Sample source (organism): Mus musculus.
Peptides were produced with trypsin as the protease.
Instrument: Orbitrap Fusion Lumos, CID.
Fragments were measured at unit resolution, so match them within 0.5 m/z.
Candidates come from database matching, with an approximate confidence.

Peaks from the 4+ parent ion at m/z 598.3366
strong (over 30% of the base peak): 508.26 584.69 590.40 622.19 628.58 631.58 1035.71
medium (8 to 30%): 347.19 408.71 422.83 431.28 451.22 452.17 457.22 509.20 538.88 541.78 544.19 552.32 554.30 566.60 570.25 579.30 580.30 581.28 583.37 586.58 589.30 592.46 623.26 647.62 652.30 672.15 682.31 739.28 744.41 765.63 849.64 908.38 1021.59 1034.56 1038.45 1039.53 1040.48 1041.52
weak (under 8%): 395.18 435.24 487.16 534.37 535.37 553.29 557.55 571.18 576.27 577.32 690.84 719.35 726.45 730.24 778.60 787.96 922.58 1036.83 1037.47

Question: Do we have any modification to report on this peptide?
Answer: Yes, the following: a TMTpro tag on the N-terminus and a TMTpro tag on K18.

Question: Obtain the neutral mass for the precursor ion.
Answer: Evaluating 4 × (m/z − 1.00728) gives 2389.317 Da.

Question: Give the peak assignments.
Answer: 451.22 is y1 +K(tmtpro), 508.26 is y2 +G, 579.30 is y3 +A, 347.19 is y4++ +N, 431.28 is y6++ +PA, 544.19 is y8++ +PE, 690.84 is y11++ +PPV, 739.28 is y12++ +P, 787.96 is y13++ +P, 622.19 is b3 +(tmtpro)-STE, 719.35 is b4 +P, 652.30 is b10++, 765.63 is b12++ +PE, 849.64 is b14++ +PA, 509.20 is y2 isotope, 623.26 is b3 isotope

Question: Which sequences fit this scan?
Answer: (tmtpro)-STEPPPPPPVPEPANAGK(tmtpro) - 99%

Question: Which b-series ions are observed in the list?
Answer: b3, b4, b10, b12 and b14.